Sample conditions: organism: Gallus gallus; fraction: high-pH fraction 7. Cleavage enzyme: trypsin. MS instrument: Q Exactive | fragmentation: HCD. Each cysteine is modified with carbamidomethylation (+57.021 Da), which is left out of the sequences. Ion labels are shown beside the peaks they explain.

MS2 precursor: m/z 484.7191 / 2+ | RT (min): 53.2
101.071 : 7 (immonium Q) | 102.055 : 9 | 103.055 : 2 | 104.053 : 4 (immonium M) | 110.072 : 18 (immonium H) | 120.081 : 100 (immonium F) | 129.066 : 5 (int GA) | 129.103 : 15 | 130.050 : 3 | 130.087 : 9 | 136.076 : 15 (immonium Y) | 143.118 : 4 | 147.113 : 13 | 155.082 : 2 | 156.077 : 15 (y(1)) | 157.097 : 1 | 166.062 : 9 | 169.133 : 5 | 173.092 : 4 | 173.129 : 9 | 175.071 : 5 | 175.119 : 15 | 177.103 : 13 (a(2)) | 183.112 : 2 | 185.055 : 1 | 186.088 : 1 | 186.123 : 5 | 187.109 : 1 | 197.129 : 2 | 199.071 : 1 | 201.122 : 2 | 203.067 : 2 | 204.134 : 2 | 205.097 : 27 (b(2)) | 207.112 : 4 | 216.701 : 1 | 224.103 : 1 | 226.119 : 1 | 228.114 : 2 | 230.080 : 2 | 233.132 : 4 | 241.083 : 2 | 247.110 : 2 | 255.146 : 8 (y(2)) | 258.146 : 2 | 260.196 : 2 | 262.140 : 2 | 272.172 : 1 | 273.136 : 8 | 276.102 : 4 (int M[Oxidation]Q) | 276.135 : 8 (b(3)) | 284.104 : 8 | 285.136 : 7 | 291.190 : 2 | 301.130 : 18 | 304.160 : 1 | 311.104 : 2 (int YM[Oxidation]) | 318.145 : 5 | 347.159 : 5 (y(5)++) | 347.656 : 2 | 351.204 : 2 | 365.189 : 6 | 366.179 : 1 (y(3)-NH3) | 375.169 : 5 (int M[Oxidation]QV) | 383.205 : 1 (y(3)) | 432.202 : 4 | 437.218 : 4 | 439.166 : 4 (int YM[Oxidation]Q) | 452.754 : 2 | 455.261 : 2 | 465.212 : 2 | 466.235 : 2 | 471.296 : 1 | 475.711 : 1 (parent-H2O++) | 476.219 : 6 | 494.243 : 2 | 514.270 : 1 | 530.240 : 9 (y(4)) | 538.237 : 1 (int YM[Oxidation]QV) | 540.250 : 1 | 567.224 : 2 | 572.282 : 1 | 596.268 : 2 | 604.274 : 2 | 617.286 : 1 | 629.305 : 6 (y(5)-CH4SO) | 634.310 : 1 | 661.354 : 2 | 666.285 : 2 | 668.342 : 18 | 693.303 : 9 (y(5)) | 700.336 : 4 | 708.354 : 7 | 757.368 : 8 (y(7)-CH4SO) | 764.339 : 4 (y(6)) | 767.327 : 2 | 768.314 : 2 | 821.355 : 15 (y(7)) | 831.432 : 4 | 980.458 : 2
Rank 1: FGAYM[Oxidation]QVH [confident, 99%]
Mods: oxidation on M5 | Elemental formula: C44H61N11O12S | Theoretical neutral mass: 967.4222 Da | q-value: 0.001 | Cleavage: one end was not made by the enzyme